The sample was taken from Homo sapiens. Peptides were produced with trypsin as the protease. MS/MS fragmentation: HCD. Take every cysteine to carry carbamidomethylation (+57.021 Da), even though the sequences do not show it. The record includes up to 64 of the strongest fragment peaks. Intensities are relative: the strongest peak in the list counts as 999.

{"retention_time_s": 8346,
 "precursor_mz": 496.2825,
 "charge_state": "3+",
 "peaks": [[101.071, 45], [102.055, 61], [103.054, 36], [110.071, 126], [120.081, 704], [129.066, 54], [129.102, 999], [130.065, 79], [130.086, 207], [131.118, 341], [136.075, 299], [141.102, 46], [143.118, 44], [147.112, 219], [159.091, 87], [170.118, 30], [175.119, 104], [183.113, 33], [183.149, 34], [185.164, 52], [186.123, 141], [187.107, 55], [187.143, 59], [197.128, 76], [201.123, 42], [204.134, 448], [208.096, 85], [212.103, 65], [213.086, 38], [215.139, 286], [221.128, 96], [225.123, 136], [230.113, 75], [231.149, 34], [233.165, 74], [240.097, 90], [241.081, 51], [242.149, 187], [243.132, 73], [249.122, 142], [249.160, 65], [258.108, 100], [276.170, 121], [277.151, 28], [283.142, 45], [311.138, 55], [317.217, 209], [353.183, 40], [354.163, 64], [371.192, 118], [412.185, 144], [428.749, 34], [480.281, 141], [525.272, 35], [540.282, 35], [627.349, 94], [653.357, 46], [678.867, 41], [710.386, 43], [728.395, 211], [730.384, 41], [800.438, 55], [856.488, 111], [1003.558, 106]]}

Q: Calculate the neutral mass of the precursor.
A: Neutral mass: 1485.826 Da; formula: (m/z − 1.00728) × 3.

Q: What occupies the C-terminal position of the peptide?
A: K = lysine.

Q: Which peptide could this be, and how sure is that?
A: LQEIFKTFYLGK [near certain]

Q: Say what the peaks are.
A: immonium Q = 101.071, immonium E = 102.055, immonium F = 120.081, y(1)-H2O = 129.102, y(1)-NH3 = 130.086, immonium Y = 136.075, y(1) = 147.112, y(2)-H2O = 186.123, y(2)-NH3 = 187.107, y(2) = 204.134, internal EI-CO = 215.139, internal TF-CO = 221.128, b(2)-NH3 = 225.123, internal QE-CO = 230.113, internal QE-H2O = 240.097, b(2) = 242.149, internal EI = 243.132, internal TF = 249.122, internal QE = 258.108, internal FK = 276.170, internal FY-CO = 283.142, internal FY = 311.138, y(3) = 317.217, b(3)-H2O = 353.183, b(3)-NH3 = 354.163, b(3) = 371.192, internal TFY = 412.185, y(7)++ = 428.749, y(4) = 480.281, internal TFYL = 525.272, internal KTFY = 540.282, y(5) = 627.349, y(11)-NH3++ = 678.867, y(6)-H2O = 710.386, y(6) = 728.395, y(7) = 856.488, y(8) = 1003.558

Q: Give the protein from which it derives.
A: Cullin-4B (CUL4B, Q13620), residues 704 to 715.

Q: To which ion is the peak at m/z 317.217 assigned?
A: m/z 317.217 = y(3); the last 3 residues (LGK), charge 1+.

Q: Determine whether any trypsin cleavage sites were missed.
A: Count: 1. Location: after K6.